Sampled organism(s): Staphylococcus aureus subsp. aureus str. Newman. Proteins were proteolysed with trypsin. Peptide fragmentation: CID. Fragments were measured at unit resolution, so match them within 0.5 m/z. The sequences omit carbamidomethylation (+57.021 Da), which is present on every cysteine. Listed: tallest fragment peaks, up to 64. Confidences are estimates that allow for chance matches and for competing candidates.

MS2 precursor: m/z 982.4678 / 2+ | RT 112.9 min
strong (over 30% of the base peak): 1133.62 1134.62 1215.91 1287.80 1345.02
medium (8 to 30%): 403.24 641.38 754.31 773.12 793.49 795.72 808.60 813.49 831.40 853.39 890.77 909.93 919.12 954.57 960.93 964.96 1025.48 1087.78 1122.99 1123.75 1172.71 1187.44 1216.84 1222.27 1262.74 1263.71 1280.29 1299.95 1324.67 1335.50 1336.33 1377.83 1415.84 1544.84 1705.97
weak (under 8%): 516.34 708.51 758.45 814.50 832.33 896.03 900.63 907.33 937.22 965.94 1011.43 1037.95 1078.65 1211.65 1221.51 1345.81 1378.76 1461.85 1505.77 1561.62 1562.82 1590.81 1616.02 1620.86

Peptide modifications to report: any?
Yes. Reportable: a heavy SILAC label on K16.

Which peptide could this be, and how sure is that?
1. LTEDQDEPDYELITFK(+8)	confident

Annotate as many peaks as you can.
y3 +TFK(+8)	403.24
y4 +I	516.34
y6 +EL	758.45
y9 +PDY	1133.62
y10 +E	1262.74
y11 +D	1377.83
y12 +Q	1505.77
y13 +D	1620.86
b7	831.40
b11	1335.50
b13 +LI	1561.62
b7-H2O	813.49
b9-H2O	1025.48
b13-NH3	1544.84
b7 isotope	832.33
y9 isotope	1134.62
y10 isotope	1263.71
b11 isotope	1336.33
y11 isotope	1378.76

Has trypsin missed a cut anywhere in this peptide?
The peptide contains none.

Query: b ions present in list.
b7, b11 and b13.

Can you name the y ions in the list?
y3, y4, y6, y9, y10, y11, y12 and y13.